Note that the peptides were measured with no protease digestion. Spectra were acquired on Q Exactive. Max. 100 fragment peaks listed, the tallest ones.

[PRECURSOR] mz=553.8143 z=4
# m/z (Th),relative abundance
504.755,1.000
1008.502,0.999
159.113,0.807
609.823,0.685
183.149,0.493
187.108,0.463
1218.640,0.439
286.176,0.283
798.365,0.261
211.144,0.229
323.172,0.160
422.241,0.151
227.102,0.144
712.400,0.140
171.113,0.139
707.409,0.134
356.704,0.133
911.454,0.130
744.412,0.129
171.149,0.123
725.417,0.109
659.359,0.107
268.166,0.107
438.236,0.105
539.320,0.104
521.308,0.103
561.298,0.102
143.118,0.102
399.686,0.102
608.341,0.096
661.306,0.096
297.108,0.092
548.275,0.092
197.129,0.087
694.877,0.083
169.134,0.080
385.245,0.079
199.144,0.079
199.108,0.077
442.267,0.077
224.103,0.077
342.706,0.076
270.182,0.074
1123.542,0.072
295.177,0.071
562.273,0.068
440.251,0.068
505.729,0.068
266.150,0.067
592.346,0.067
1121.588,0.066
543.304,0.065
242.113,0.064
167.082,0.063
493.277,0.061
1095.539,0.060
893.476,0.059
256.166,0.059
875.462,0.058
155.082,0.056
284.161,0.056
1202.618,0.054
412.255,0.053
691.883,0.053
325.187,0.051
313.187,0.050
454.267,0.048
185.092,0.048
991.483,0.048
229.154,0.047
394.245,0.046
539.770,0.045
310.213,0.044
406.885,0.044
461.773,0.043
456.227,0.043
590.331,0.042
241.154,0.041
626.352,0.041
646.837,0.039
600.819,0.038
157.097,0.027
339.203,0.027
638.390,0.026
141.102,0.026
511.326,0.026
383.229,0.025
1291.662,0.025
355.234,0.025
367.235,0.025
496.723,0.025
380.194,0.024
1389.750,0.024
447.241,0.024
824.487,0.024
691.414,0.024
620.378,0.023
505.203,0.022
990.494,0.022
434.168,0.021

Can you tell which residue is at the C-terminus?
The residue is aspartate (D).

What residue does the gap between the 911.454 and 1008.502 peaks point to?
A residue mass of 97.053, that of proline (P), matches the observed gap of 97.048.

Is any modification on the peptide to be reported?
No reportable modification.

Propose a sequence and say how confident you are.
{"SVVVGPSVVAVPLPLHRAHYD": 0.99}

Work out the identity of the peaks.
143.12 -> int VA-CO | 155.08 -> int GP | 157.10 -> int VG | 159.11 -> a(2) | 167.08 -> int PS-H2O | 169.13 -> int VP-CO | 171.11 -> int VA | 171.15 -> int VV-CO | 183.15 -> int PL-CO | 185.09 -> int PS | 187.11 -> b(2) | 197.13 -> int VP | 199.14 -> int VV | 211.14 -> int PL | 224.10 -> int GPS-H2O | 242.11 -> int GPS | 256.17 -> int VVG | 266.15 -> int PSV-H2O | 268.17 -> b(3)-H2O | 270.18 -> int VVA | 284.16 -> int PSV | 286.18 -> b(3) | 297.11 -> y(2) | 310.21 -> int VPL | 355.23 -> int VVVG | 367.24 -> b(4)-H2O | 383.23 -> int PSVV | 385.25 -> b(4) | 399.69 -> y(6)^2+ | 406.89 -> y(10)^3+ | 434.17 -> y(3) | 442.27 -> b(5) | 454.27 -> int PSVVA | 456.23 -> y(7)^2+ | 504.76 -> y(8)^2+ | 505.20 -> y(4) | 511.33 -> a(6) | 521.31 -> b(6)-H2O | 539.32 -> b(6) | 561.30 -> y(9)^2+ | 600.82 -> y(10)-H2O^2+ | 608.34 -> b(7)-H2O | 609.82 -> y(10)^2+ | 626.35 -> b(7) | 659.36 -> y(11)^2+ | 661.31 -> y(5) | 694.88 -> y(12)^2+ | 707.41 -> b(8)-H2O | 712.40 -> int PLHRAH | 725.42 -> b(8) | 744.41 -> y(13)^2+ | 798.37 -> y(6) | 824.49 -> b(9) | 911.45 -> y(7) | 990.49 -> y(8)-H2O | 991.48 -> y(8)-NH3 | 1008.50 -> y(8) | 1121.59 -> y(9) | 1218.64 -> y(10)